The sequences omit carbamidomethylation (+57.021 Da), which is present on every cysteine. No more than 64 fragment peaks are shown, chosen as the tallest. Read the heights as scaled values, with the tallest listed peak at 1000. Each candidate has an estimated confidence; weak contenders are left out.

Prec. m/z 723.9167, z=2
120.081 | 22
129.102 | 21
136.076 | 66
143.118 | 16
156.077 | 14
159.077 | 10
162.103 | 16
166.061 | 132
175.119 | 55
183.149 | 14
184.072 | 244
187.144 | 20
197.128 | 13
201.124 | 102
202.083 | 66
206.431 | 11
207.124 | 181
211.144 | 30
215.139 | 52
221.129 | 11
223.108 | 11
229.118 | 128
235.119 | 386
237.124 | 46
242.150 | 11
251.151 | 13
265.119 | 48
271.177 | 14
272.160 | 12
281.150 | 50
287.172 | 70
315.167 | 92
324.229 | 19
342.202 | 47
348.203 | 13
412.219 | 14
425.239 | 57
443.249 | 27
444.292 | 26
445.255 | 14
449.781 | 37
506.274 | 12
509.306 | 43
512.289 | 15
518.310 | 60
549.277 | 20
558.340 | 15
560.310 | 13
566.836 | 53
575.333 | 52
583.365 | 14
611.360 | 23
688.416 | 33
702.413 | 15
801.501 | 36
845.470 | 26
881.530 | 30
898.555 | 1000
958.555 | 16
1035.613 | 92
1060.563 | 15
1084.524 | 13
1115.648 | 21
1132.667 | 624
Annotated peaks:
  175.119 y1
  183.149 int IP-CO
  184.072 b2-H2O
  202.083 b2
  207.124 int PH-CO
  211.144 int IP
  235.119 int PH
  271.177 y2-NH3
  287.172 a3
  315.167 b3
  324.229 int PLI
  348.203 int IPH
  412.219 b4
  444.292 y4
  445.255 int IPHP
  449.781 y8++
  512.289 int PLIMG
  518.310 y9++
  549.277 b5
  558.340 int PHPLI
  566.836 y10++
  575.333 y5
  611.360 int PLIMGV
  688.416 y6
  801.501 y7
  881.530 y8-NH3
  898.555 y8
  1035.613 y9
  1060.563 b10
  1115.648 y10-NH3
  1132.667 y10
Candidate sequences:
* (carb)-SAIPHPLIMGVIR 99%
Mods: carbamylation on the N-terminus | Calculated monoisotopic mass: 1445.8177 Da | Mass error: +0.8 ppm | From protein: COP9 signalosome complex subunit 2 (COPS2, P61201) | Position in protein: 226-238 | Order taken from the database: S1-A2, V11-I12

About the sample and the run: Source organism: Homo sapiens. Sample details: clinical group: histologically normal; time: adult; material: CD4+ T cells; extract: basic reversed-phase peptide fractionation; method: basic reversed-phase fractionation, LTQ Orbitrap Elite; fraction: 03. Proteins were digested with trypsin. MS2 fragmentation method: HCD.